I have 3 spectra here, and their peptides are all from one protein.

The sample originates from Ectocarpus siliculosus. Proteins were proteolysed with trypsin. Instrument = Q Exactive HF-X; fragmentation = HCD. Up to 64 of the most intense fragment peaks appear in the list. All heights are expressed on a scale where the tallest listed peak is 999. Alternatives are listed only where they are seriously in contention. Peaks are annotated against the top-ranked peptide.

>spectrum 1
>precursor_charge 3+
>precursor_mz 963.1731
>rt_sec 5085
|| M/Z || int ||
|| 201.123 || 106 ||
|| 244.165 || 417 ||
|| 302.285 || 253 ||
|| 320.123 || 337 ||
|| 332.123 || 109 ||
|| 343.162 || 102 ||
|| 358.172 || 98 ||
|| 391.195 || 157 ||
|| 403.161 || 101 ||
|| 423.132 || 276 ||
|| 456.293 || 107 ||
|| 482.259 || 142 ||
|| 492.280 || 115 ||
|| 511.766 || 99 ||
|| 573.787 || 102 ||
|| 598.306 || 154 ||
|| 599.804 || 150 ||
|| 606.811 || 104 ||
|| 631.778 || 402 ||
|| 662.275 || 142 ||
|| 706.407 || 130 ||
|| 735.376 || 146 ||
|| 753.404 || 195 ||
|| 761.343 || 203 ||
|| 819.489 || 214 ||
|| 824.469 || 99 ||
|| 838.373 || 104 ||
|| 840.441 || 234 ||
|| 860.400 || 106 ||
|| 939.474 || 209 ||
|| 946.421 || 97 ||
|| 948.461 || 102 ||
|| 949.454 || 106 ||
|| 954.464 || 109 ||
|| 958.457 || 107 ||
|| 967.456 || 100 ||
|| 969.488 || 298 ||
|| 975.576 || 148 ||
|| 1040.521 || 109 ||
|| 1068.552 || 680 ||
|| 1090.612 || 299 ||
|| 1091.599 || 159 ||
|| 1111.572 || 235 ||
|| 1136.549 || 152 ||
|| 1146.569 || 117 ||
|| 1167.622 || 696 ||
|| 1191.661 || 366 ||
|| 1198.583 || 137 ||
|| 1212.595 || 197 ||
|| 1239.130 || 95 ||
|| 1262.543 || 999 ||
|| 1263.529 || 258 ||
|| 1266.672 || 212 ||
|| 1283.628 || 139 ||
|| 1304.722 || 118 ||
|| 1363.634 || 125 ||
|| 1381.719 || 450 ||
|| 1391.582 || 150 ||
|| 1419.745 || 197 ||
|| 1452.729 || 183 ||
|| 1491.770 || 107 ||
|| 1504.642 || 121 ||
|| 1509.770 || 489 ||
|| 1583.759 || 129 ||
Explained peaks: 244.165: y(2)+, 358.172: int. ATAN, 456.293: b(4)+, 492.280: y(4)+, 511.766: b(10)-H2O++, 598.306: b(12)-NH3++, 606.811: b(12)++, 706.407: y(6)+, 819.489: y(7)+, 824.469: b(8)+, 939.474: b(9)+, 948.461: b(19)-NH3++, 975.576: y(9)+, 1040.521: b(10)+, 1090.612: y(10)+, 1111.572: b(11)+, 1191.661: y(11)+, 1212.595: b(12)+, 1283.628: b(13)+, 1304.722: y(12)+, 1419.745: y(13)+, 1583.759: b(16)+
Best candidate: SVRLPEAADTATANADLTDGVLTITFPK (confidence 99%)

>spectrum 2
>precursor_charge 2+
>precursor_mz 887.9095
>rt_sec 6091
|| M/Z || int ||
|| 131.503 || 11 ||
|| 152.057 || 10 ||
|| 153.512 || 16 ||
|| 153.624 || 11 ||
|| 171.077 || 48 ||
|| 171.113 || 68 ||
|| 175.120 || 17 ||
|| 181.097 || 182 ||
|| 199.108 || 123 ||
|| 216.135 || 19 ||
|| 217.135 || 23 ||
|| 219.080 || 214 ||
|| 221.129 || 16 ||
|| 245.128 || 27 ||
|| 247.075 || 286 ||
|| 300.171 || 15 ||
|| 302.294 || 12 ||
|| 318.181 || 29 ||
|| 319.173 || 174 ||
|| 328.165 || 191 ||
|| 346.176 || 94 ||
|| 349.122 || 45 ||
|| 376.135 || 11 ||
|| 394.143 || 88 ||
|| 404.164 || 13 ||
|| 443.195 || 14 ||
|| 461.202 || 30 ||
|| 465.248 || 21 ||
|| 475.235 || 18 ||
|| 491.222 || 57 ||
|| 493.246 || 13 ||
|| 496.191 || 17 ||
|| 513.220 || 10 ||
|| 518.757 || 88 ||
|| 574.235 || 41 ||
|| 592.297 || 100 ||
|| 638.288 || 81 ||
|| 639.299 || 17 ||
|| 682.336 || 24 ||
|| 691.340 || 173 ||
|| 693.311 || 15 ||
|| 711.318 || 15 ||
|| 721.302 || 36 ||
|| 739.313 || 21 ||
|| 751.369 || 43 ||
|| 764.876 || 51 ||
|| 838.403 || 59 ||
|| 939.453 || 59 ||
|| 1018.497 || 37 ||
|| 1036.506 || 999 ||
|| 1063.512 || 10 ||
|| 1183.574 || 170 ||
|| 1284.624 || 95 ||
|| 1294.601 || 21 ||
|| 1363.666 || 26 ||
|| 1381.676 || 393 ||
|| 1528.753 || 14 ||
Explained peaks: 171.113: int. PT-CO, 175.120: y(1)+, 181.097: int. PT-H2O, 199.108: int. PT, 217.135: int. FP-CO, 219.080: a(2)+, 245.128: int. FP, 247.075: b(2)+, 318.181: int. LFG, 319.173: y(3)+, 328.165: int. FPT-H2O, 346.176: int. FPT, 376.135: b(3)-H2O+, 394.143: b(3)+, 491.222: y(5)+, 493.246: int. FPTF, 518.757: y(10)++, 574.235: b(5)-H2O+, 592.297: y(11)++, 638.288: y(6)+, 682.336: y(13)-H2O++, 691.340: y(13)++, 711.318: a(6)+, 721.302: b(6)-H2O+, 739.313: b(6)+, 751.369: y(7)+, 764.876: y(14)++, 838.403: y(8)+, 939.453: y(9)+, 1018.497: y(10)-H2O+, 1036.506: y(10)+, 1183.574: y(11)+, 1284.624: y(12)+, 1363.666: y(13)-H2O+, 1381.676: y(13)+, 1528.753: y(14)+
Best candidate: DMFPTFPTSLFGDGSR (confidence 99%)

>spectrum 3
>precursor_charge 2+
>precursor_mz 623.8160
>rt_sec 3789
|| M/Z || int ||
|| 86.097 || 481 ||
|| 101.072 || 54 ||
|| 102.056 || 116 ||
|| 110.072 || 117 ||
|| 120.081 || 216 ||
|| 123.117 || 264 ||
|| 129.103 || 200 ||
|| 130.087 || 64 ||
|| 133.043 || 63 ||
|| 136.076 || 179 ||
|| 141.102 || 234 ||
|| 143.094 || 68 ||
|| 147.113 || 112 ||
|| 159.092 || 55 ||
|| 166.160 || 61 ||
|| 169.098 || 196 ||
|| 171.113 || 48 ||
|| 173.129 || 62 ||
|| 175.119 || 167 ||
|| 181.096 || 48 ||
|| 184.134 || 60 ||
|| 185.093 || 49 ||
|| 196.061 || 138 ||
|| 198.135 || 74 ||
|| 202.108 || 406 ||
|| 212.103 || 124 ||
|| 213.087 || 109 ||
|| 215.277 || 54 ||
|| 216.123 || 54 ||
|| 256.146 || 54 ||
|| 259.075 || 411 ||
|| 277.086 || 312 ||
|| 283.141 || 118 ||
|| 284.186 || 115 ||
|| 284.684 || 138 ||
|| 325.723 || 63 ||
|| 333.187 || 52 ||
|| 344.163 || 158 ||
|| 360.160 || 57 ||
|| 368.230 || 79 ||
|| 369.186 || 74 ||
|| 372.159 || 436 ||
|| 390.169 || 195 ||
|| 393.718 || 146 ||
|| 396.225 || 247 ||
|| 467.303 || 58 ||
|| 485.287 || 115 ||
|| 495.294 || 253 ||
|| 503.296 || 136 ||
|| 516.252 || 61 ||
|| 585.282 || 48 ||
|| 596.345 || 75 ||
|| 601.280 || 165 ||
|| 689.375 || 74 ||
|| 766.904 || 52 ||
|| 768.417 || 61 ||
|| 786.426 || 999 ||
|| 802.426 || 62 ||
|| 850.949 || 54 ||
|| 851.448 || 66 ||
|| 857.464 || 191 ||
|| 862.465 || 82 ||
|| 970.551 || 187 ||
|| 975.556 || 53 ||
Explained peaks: 86.097: immonium L/I, 102.056: a(1)+, 141.102: int. AP-CO, 159.092: immonium W, 169.098: int. AP, 171.113: int. GL, 175.119: y(1)+, 213.087: b(2)-CH4SO+, 259.075: b(2)-H2O+, 277.086: b(2)+, 333.187: y(3)+, 372.159: b(3)-H2O+, 390.169: b(3)+, 393.718: y(7)++, 485.287: y(5)-H2O+, 503.296: y(5)+, 689.375: y(6)+, 768.417: y(7)-H2O+, 786.426: y(7)+, 857.464: y(8)+, 970.551: y(9)+
Best candidate: EM[+15.9949]LAPWGLASR (confidence 99%)

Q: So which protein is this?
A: Small heat shock protein heat shock protein 20 (HSP20, D7FUU6).

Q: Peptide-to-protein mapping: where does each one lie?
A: EMLAPWGLASR (30-40), DMFPTFPTSLFGDGSR (46-61), SVRLPEAADTATANADLTDGVLTITFPK (137-164).

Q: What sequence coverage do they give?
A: They account for 55 of the protein's 207 residues (27%).